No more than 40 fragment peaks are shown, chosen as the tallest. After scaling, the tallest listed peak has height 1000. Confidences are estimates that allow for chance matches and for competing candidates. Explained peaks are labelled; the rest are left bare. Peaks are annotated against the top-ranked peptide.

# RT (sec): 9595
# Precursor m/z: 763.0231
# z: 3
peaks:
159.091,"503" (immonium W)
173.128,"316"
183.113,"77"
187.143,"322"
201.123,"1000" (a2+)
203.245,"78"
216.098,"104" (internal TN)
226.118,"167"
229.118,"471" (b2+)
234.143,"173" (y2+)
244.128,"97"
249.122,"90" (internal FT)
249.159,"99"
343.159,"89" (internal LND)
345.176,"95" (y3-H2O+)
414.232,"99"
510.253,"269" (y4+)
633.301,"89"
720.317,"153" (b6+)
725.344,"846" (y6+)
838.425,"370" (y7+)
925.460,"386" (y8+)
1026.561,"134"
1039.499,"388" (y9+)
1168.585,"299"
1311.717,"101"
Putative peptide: DLFTNELNDWNSLSQFESK
Confidence: 90%
Could also be: none
Modifications: none
Calculated monoisotopic mass: 2286.0441 Da
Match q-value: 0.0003
Neutral mass: 2286.047 Da
Order not fixed by the main ion series: D1-L2, F3-E6, L7-W10, S14-Q15, F16-E17, S18-K19

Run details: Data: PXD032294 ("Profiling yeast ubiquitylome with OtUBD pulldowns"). Sampled organism(s): Saccharomyces cerevisiae. Digest: trypsin. The instrument in this experiment was Q Exactive.